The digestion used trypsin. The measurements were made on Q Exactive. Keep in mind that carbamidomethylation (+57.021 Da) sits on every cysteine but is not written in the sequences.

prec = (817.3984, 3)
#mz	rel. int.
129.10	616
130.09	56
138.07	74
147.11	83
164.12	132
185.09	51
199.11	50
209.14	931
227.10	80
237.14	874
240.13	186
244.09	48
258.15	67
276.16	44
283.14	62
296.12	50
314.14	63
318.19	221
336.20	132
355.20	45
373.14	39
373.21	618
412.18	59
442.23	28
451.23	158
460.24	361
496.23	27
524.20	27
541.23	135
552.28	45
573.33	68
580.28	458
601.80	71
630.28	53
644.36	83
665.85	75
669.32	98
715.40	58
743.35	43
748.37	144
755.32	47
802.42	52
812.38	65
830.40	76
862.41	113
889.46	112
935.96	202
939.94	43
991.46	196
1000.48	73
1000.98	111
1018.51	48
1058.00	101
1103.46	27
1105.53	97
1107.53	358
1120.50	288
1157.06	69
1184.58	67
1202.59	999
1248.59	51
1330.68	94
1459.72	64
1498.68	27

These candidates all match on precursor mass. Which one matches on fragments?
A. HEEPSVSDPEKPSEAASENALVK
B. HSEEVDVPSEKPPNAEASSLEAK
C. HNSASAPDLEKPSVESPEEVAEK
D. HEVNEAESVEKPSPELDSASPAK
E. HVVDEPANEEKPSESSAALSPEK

E.

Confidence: 99%
Labelled peaks: y1-H2O at 129.10 | y1-NH3 at 130.09 | y1 at 147.11 | int PS at 185.09 | int EP-CO at 199.11 | a2 at 209.14 | int EP at 227.10 | b2 at 237.14 | int NE at 244.09 | y2-H2O at 258.15 | y2 at 276.16 | int PAN at 283.14 | int PSE-H2O at 296.12 | int PSE at 314.14 | b3-H2O at 318.19 | b3 at 336.20 | y3-H2O at 355.20 | int NEE at 373.14 | y3 at 373.21 | int EPAN at 412.18 | y4-H2O at 442.23 | b4 at 451.23 | y4 at 460.24 | b9++ at 496.23 | int PANEE at 541.23 | a5 at 552.28 | y5 at 573.33 | b5 at 580.28 | y12++ at 601.80 | y6 at 644.36 | y13++ at 665.85 | int PANEEK at 669.32 | y7 at 715.40 | b7 at 748.37 | y8 at 802.42 | b8 at 862.41 | y9 at 889.46 | y18++ at 935.96 | b9 at 991.46 | y19++ at 1000.48 | y19++ isotope at 1000.98 | y10 at 1018.51 | y20++ at 1058.00 | b10-NH3 at 1103.46 | y11 at 1105.53 | y21++ at 1107.53 | b10 at 1120.50 | y22++ at 1157.06 | y12-H2O at 1184.58 | y12 at 1202.59 | b11 at 1248.59 | y13 at 1330.68 | y14 at 1459.72